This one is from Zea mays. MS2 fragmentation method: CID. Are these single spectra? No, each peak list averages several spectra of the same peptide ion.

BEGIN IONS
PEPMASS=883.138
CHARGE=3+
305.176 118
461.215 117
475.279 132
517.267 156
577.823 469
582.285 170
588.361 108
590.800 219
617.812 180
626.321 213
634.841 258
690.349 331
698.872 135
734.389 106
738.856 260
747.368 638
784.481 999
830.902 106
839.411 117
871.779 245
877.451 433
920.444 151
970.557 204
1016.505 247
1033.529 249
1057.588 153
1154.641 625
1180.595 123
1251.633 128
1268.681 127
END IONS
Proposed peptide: QELVHANQIFAQNPSWPVIAVTGK
Estimated probability: 99%
Modifications: none
Monoisotopic mass: 2646.3918 Da
Bonds covered: 12 of 23
What each peak is: {"y8": 784.481, "b13²⁺": 747.368, "y11": 1154.641, "y11²⁺": 577.823, "p-NH3³⁺": 877.451, "b12²⁺": 690.349, "b13-NH3²⁺": 738.856, "y12²⁺": 634.841, "b9": 1033.529, "b9-NH3": 1016.505, "b10²⁺": 590.800, "b11²⁺": 626.321, "y9": 970.557, "b10-NH3²⁺": 582.285, "b9²⁺": 517.267, "y10": 1057.588, "b8": 920.444, "y13²⁺": 698.872, "y5": 475.279, "b11": 1251.633, "y12": 1268.681, "b10": 1180.595, "y3": 305.176, "b15²⁺": 839.411, "y6": 588.361, "y14²⁺": 734.389, "b15-NH3²⁺": 830.902}